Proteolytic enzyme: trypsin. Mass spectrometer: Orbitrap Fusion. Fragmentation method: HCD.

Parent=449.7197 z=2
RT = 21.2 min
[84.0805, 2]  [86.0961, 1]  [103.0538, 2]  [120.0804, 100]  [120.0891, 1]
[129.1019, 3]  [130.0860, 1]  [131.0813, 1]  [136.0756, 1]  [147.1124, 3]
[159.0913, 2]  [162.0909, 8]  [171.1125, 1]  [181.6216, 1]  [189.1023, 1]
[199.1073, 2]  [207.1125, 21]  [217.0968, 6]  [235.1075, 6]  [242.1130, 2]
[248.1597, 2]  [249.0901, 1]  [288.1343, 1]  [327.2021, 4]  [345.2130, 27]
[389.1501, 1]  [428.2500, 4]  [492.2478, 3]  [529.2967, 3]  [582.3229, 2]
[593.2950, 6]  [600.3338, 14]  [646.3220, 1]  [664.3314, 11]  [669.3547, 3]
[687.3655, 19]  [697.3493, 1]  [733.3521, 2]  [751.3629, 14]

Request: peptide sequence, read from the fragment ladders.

The precursor appears at m/z 449.7197 with charge 2+; its neutral mass is 897.425 Da.

y series, C-terminal end first, starting from the mass of water plus a proton (19.018):
y1 147.1124: +128.0946 = K
y2 248.1597: +101.0473 = T
y3 345.2130: +97.0533 = P
y4 492.2478: +147.0348 = M(+15.99)
y5 593.2950: +101.0472 = T
y6 664.3314: +71.0364 = A
y7 751.3629: +87.0315 = S
End of the y ladder to MH+: 147.07 = F

Assigned peptide FSATM(+15.99)PTK, theoretical mass 897.427 Da.

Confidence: 99%
Ion assignments:
* 147.1124 = y1
* 248.1597 = y2
* 345.2130 = y3
* 492.2478 = y4
* 593.2950 = y5
* 664.3314 = y6
* 751.3629 = y7
* 235.1075 = b2
* 129.1019 = y1-H2O
* 130.0860 = y1-NH3
* 327.2021 = y3-H2O
* 428.2500 = y4-CH4SO
* 529.2967 = y5-CH4SO
* 600.3338 = y6-CH4SO
* 646.3220 = y6-H2O
* 687.3655 = y7-CH4SO
* 733.3521 = y7-H2O
* 217.0968 = b2-H2O
* 288.1343 = b3-H2O
* 207.1125 = a2
* 171.1125 = PT-CO internal
* 199.1073 = PT internal
* 249.0901 = TM(+15.99) internal
* 84.0805 = immonium K-NH3
* 120.0804 = immonium F